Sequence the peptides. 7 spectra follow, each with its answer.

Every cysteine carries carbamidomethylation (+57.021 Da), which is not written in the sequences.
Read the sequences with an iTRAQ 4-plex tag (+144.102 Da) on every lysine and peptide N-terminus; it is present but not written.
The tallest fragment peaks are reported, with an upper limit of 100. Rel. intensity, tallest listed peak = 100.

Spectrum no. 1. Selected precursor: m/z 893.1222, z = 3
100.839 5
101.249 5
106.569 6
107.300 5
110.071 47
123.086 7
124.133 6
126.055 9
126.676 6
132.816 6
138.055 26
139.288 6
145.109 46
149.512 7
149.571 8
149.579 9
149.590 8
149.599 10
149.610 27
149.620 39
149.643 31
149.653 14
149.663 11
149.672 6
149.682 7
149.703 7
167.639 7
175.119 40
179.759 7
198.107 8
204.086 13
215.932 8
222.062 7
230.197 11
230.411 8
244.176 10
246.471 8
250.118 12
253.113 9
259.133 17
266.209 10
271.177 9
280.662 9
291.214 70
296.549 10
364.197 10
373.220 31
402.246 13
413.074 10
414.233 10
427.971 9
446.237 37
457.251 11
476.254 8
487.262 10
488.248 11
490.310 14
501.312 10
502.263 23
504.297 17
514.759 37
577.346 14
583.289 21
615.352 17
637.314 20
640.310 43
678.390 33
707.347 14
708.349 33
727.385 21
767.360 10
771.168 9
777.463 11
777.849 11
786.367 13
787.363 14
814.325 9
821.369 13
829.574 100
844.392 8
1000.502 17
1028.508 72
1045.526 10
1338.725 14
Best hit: RAPEEVSDHNYESIQVTSAQK isolated at M+1
Confidence: 99%
Could also be: none close
Bonds covered: 11 of 20
Organism: Mus musculus
Marked peaks: 110.07 is imm H | 145.11 is cleaved tag | 280.66 is y4-NH3++ | 291.21 is y1 | 364.20 is b5++ | 402.25 is y2-NH3 | 457.25 is b7++ | 490.31 is y3 | 514.76 is b8++ | 577.35 is y4 | 583.29 is b9++ | 640.31 is b10++ | 678.39 is y5 | 727.39 is b5 | 777.46 is y6 | 777.85 is b12-NH3++ | 786.37 is b12++ | 821.37 is b13-NH3++ | 1028.51 is b8

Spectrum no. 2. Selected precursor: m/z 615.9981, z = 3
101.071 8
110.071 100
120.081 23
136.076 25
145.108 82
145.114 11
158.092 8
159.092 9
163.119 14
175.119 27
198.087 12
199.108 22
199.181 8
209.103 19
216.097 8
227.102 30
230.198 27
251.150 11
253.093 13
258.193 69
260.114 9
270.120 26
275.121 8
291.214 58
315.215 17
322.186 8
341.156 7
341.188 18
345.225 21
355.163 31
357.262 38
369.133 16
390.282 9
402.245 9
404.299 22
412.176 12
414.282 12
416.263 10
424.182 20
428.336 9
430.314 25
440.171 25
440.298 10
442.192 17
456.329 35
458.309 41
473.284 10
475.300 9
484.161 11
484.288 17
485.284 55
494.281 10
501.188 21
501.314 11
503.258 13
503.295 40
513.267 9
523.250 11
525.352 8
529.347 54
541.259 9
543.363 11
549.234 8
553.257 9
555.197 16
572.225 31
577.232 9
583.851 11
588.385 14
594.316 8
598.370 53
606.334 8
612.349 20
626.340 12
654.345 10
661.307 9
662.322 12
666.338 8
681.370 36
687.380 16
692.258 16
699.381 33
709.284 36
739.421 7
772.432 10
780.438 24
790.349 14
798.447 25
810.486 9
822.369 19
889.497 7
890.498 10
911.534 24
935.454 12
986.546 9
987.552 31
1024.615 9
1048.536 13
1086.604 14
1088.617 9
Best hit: IPEQSVLLLHACAHN
Confidence: 99%
Could also be: none close
Bonds covered: 12 of 14
Organism: Mus musculus
Marked peaks: 101.07 is imm Q | 110.07 is imm H | 145.11 is cleaved tag | 230.20 is a1 | 253.09 is y2-NH3 | 258.19 is b1 | 270.12 is y2 | 322.19 is int LHA | 341.16 is y3 | 355.16 is int PEQ | 369.13 is int HAC | 440.17 is int HACA | 442.19 is int PEQS | 484.16 is y4-NH3 | 484.29 is b3 | 501.19 is y4 | 541.26 is int PEQSV | 555.20 is y5-NH3 | 572.23 is y5 | 612.35 is b4 | 654.35 is int PEQSVL | 681.37 is b5-H2O | 692.26 is y6-NH3 | 699.38 is b5 | 709.28 is y6 | 780.44 is b6-H2O | 798.45 is b6 | 822.37 is y7 | 911.53 is b7 | 935.45 is y8 | 1024.62 is b8 | 1048.54 is y9

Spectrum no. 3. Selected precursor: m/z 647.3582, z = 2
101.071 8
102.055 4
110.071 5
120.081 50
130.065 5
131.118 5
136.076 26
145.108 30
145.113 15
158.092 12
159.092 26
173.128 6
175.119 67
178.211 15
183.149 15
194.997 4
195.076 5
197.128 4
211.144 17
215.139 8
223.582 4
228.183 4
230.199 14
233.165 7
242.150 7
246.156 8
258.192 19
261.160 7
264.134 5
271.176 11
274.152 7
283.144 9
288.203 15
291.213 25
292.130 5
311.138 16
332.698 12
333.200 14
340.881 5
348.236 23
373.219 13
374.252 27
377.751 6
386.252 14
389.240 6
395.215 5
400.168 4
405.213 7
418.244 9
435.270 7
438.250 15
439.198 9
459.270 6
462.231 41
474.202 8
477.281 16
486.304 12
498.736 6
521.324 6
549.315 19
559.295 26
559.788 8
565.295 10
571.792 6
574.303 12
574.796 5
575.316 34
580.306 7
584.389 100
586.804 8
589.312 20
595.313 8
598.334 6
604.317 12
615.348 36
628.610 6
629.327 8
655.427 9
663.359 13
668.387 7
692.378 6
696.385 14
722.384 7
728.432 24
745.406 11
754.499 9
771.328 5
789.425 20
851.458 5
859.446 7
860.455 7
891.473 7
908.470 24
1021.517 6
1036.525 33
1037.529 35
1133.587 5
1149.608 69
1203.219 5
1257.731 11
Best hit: LQYFYFLR
Confidence: 99%
Could also be: none close
Bonds covered: 7 of 7
Organism: Mus musculus
Marked peaks: 101.07 is imm Q | 120.08 is imm F | 136.08 is imm Y | 145.11 is cleaved tag | 158.09 is y1-NH3 | 175.12 is y1 | 230.20 is a1 | 258.19 is b1 | 271.18 is y2-NH3 | 288.20 is y2 | 386.25 is b2 | 418.24 is y3-NH3 | 435.27 is y3 | 439.20 is int QYF | 474.20 is int YFY | 521.32 is a3 | 549.32 is b3 | 598.33 is y4 | 668.39 is a4 | 696.39 is b4 | 745.41 is y5 | 859.45 is b5 | 860.46 is b5 13C | 908.47 is y6 | 1036.53 is y7 | 1037.53 is y7 13C

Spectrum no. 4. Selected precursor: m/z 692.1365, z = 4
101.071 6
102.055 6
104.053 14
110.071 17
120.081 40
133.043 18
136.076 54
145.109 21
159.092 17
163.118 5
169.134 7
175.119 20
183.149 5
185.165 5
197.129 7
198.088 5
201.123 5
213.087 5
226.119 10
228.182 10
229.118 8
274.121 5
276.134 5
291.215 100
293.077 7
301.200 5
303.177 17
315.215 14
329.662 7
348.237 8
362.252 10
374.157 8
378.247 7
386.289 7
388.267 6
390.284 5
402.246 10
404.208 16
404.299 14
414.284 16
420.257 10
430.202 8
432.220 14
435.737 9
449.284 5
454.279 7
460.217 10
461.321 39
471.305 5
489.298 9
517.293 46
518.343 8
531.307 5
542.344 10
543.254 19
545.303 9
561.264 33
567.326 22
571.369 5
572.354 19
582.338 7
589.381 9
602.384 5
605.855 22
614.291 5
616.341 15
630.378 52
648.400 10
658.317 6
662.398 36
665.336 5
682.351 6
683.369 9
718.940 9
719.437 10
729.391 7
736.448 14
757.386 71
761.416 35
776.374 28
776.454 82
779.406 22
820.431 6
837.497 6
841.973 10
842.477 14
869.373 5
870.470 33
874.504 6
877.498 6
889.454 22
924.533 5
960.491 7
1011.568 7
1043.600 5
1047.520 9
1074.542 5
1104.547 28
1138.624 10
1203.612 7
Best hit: GLVGAVTRPTGGIIDMASSTFQGIK isolated at M+1
Confidence: 99%
Could also be: none close
Bonds covered: 17 of 24
Organism: Mus musculus
Marked peaks: 101.07 is imm Q | 104.05 is imm M | 120.08 is imm F | 145.11 is cleaved tag | 291.22 is y1 | 315.22 is b2 | 386.29 is a3 | 404.30 is y2 | 414.28 is b3 | 454.28 is int VTRP | 461.32 is y3 | 471.31 is b4 | 542.34 is b5 | 571.37 is y4-H2O | 572.35 is y4-NH3 | 589.38 is y4 | 605.86 is b12++ | 662.40 is b13++ | 718.94 is b14++ | 719.44 is b14++ 13C | 736.45 is y5 | 776.45 is b15++ | 837.50 is y6 | 841.97 is b16++ | 842.48 is b16++ 13C | 877.50 is b17++ | 924.53 is y7 | 1011.57 is y8 | 1138.62 is y21-H2O++

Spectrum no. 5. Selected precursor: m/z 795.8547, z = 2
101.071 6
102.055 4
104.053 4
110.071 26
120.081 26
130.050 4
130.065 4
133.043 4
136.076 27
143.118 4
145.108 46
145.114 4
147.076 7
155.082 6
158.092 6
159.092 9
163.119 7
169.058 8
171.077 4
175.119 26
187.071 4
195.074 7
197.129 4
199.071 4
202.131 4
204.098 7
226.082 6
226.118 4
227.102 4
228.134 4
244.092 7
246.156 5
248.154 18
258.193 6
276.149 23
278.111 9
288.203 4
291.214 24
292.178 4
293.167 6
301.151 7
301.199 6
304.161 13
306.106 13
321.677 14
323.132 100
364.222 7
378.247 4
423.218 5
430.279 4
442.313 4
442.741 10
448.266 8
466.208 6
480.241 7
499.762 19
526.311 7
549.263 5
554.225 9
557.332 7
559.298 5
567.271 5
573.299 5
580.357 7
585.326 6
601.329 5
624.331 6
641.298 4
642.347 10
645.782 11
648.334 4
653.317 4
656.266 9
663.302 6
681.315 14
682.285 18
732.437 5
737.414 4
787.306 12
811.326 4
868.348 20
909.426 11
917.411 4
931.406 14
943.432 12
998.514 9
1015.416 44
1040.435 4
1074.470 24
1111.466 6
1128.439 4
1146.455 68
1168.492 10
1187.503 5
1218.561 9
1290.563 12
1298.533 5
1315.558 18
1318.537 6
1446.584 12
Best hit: MFGSNLDLMDPGQ + a sodium ion in place of a proton (+21.982 Da) (site open)
Confidence: 90%
Could also be: none close
Organism: Mus musculus
Marked peaks: 101.07 is imm Q | 104.05 is imm M | 120.08 is imm F | 130.05 is y1-NH3 | 145.11 is cleaved tag | 147.08 is y1 | 187.07 is y2-NH3 | 204.10 is y2 | 248.15 is a1 | 276.15 is b1 | 301.15 is y3 | 423.22 is b2 | 480.24 is b3 | 549.26 is b4-H2O | 567.27 is b4 | 653.32 is a5 | 663.30 is b5-H2O | 681.32 is b5 | 682.29 is y6 | 909.43 is b7 | 1111.47 is y10 | 1168.49 is y11 | 1290.56 is b10 | 1298.53 is y12-NH3 | 1315.56 is y12

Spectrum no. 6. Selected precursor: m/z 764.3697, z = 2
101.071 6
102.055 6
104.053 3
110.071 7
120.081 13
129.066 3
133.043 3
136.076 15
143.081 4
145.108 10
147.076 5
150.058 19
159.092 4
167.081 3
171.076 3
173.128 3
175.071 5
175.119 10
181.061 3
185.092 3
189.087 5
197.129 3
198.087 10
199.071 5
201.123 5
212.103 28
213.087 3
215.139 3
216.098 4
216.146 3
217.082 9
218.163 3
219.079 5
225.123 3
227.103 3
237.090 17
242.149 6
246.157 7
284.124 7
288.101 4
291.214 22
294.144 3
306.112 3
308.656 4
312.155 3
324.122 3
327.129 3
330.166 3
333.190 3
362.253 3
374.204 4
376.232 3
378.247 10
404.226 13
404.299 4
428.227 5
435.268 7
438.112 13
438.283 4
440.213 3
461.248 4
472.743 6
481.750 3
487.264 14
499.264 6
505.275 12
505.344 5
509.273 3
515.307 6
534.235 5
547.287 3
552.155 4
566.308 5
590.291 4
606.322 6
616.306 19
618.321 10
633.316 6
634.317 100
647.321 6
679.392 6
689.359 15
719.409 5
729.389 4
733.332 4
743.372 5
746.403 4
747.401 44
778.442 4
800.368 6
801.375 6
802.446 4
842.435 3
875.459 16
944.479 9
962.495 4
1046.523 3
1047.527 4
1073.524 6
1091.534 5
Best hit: TSATEIQSELSSM
Confidence: 99%
Could also be: none close
Bonds covered: 12 of 12
Organism: Mus musculus
Marked peaks: 101.07 is imm Q | 102.06 is imm E | 104.05 is imm M | 145.11 is cleaved tag | 147.08 is int SS-CO | 150.06 is y1 | 173.13 is int LS-CO | 175.07 is int SS | 189.09 is int SE-CO | 198.09 is int QS-H2O | 199.07 is int SE-H2O | 201.12 is int LS | 216.10 is int QS | 217.08 is int SE | 218.16 is a1 | 219.08 is y2-H2O | 237.09 is y2 | 242.15 is int IQ | 246.16 is b1 | 306.11 is y3-H2O | 312.16 is int SEL-H2O | 324.12 is y3 | 330.17 is int SEL | 333.19 is b2 | 376.23 is a3 | 404.23 is b3 | 487.26 is b4-H2O | 505.28 is b4 | 606.32 is a5 | 616.31 is b5-H2O | 634.32 is b5 | 719.41 is a6 | 729.39 is b6-H2O | 747.40 is b6 | 875.46 is b7 | 944.48 is b8-H2O | 962.50 is b8 | 1073.52 is b9-H2O | 1091.53 is b9

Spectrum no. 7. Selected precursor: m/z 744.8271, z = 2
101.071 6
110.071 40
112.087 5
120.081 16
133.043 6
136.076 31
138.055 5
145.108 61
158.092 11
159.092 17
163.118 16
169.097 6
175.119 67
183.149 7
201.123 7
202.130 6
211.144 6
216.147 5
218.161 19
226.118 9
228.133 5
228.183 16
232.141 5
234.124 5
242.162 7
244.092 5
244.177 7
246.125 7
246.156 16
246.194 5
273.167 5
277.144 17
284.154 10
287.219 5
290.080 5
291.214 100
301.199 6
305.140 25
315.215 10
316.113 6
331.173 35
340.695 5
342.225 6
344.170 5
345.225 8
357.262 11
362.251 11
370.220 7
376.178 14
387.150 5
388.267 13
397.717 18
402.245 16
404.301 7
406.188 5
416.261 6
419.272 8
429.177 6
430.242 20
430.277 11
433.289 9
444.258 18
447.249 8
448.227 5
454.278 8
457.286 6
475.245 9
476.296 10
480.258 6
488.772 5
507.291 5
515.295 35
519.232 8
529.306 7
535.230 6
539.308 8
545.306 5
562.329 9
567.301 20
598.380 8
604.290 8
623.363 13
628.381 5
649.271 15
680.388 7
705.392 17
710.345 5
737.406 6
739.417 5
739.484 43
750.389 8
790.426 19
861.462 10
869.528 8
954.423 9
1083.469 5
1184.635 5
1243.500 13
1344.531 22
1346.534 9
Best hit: TCENMNFSWR
Confidence: 99%
Could also be: none close
Bonds covered: 6 of 9
Marked peaks: 112.09 is imm R-NH3 | 120.08 is imm F | 133.04 is imm C(cam) | 145.11 is cleaved tag | 158.09 is y1-NH3 | 159.09 is imm W | 175.12 is y1 | 218.16 is a1 | 246.16 is b1 | 344.17 is y2-NH3 | 406.19 is b2 | 448.23 is y3 | 535.23 is b3 | 649.27 is b4 | 954.42 is y7 | 1083.47 is y8 | 1243.50 is y9

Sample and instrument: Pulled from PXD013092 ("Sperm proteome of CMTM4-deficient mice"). Species of origin: Mus musculus. Sample conditions: material: sperm; itraq mix: Cmtm4 knockout and wild type. For digestion, trypsin was used. Mass spectrometer: Q Exactive.